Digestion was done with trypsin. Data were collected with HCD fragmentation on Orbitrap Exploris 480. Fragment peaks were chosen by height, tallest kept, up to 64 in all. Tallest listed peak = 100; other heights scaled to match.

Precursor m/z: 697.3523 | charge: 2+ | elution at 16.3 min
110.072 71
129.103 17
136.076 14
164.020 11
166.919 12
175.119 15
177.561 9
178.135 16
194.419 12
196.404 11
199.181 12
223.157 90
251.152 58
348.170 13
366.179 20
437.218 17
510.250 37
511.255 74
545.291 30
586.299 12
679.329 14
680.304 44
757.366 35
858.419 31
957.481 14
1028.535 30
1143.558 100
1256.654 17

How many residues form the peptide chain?
13 amino acid residues.

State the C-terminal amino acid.
R, arginine.

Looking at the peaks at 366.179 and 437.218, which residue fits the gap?
Difference 71.039, in line with alanine (A) (residue mass 71.037).

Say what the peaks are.
175.119,y1 +R
545.291,y5
757.366,y7 +PD
858.419,y8 +T
957.481,y9 +V
1028.535,y10 +A
1143.558,y11 +D
1256.654,y12 +I
251.152,b2 +HI
366.179,b3 +D
437.218,b4 +A
348.170,b3-H2O
223.157,a2
110.072,imm H

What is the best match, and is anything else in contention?
HIDAVTPDMAAPR
Match confidence: near certain

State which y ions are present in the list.
y1, y5, y7, y8, y9, y10, y11 and y12.